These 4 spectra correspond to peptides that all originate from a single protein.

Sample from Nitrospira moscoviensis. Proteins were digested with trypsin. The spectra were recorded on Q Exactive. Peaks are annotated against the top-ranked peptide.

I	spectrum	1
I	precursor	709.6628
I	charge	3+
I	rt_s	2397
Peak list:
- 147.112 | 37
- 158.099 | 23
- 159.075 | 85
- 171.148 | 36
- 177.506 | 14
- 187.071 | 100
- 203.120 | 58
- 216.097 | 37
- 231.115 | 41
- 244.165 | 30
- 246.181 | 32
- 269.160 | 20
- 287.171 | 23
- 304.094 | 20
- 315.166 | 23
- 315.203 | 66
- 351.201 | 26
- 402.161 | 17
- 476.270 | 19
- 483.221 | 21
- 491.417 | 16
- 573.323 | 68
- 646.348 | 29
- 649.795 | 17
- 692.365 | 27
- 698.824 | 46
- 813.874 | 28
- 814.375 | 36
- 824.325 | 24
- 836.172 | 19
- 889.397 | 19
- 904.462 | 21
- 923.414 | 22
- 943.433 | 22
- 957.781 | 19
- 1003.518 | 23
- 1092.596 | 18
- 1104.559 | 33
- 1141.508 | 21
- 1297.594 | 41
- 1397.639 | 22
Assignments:
y1: 147.112
a2: 159.075
b2: 187.071
VM-CO internal: 203.120
TGG internal: 216.097
VM internal: 231.115
y2: 246.181
TGGV internal: 315.166
b5: 402.161
y4: 476.270
b6-H2O: 483.221
y5: 573.323
y6-H2O: 692.365
y12^2: 698.824
y14^2: 813.874
y14^2 M+1: 814.375
y8: 904.462
ID: GETGGVMVVDDYGHHPTEVK [99%]

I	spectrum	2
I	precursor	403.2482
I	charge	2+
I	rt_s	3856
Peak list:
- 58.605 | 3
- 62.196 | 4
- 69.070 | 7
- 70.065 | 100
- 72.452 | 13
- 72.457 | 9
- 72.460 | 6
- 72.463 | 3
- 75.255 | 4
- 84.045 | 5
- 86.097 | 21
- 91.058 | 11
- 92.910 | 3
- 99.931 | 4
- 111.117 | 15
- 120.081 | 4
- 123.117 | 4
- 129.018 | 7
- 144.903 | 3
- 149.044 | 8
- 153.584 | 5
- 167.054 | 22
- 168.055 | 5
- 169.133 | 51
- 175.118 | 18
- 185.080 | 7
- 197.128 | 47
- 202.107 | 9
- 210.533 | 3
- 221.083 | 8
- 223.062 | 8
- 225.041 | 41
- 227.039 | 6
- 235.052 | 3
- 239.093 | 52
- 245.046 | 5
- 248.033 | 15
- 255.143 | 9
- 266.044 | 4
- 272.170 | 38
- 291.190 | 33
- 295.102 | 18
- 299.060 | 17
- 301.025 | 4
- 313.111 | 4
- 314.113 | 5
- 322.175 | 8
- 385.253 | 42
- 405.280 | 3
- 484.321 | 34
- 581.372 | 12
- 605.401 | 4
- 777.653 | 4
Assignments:
imm. P: 70.065
a1: 84.045
imm. L/I: 86.097
y1: 175.118
a2: 197.128
y2-NH3: 255.143
y2: 272.170
y5^2: 291.190
b3: 322.175
y3: 385.253
y4: 484.321
y5: 581.372
ID: [Gln->pyro-Glu]-QIPVIPR [99%]

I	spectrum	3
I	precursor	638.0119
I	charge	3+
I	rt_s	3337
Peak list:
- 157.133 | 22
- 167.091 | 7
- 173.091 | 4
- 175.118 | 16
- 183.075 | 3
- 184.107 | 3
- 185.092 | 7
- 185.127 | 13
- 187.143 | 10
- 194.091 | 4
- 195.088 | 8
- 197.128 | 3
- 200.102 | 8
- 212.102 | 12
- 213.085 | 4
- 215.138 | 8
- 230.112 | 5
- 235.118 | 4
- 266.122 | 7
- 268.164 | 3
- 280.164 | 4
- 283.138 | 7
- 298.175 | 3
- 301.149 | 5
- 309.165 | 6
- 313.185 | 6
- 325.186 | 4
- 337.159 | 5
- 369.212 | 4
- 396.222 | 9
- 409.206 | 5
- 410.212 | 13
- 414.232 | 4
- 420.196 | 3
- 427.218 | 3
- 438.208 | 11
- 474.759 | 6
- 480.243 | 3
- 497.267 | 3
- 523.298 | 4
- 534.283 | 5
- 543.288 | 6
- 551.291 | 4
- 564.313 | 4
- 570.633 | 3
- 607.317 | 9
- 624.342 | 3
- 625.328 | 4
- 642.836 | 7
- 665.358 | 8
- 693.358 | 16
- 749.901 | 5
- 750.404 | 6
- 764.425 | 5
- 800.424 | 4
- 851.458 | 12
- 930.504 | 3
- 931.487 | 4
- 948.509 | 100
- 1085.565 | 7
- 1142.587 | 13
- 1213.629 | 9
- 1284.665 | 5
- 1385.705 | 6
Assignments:
a2: 157.133
GH-CO internal: 167.091
TA internal: 173.091
y1: 175.118
PS internal: 185.092
b2: 185.127
TI-CO internal: 187.143
GH internal: 195.088
TI-H2O internal: 197.128
AQ internal: 200.102
QT-H2O internal: 212.102
TI internal: 215.138
QT internal: 230.112
HP internal: 235.118
AGH internal: 266.122
AQT-H2O internal: 283.138
AQT internal: 301.149
b3: 313.185
AAGH internal: 337.159
b4-H2O: 396.222
b4: 414.232
y8^2: 474.759
y9-H2O^2: 534.283
y9^2: 543.288
y4: 564.313
y11^2: 607.317
b13^2: 624.342
y12^2: 642.836
y5: 665.358
y13^2: 693.358
y14^2: 749.901
y14^2 M+1: 750.404
y6: 764.425
y15^2: 800.424
y7: 851.458
y8-H2O: 930.504
y8-NH3: 931.487
y8: 948.509
y9: 1085.565
y10: 1142.587
y11: 1213.629
y12: 1284.665
y13: 1385.705
ID: LAQTITAAGHPSVTFIER [99%]

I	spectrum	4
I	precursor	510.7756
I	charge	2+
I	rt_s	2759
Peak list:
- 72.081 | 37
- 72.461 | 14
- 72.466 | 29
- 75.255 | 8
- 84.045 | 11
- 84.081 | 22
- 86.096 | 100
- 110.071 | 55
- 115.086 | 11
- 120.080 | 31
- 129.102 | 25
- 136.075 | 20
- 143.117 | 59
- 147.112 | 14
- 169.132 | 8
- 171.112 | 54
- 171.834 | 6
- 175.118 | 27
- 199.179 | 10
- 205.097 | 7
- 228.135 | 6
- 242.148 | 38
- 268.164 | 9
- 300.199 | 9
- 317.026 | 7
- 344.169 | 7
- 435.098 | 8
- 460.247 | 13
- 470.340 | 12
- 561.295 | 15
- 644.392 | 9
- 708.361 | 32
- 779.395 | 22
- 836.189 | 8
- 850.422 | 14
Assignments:
imm. V: 72.081
imm. E-H2O: 84.045
imm. L/I: 86.096
imm. F: 120.080
a2: 143.117
b2: 171.112
y1: 175.118
b3: 242.148
b5: 460.247
b6: 561.295
y6: 708.361
y7: 779.395
y8: 850.422
ID: GLAAFTGVER [99%]

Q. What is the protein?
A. UDP-N-acetylmuramate--L-alanine ligase (murC, A0A0K2G878).

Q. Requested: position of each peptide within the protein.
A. QIPVIPR (124-130), GLAAFTGVER (342-351), GETGGVMVVDDYGHHPTEVK (357-376), LAQTITAAGHPSVTFIER (441-458).

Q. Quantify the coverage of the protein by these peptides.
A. 55 of 499 residues, which is 11%.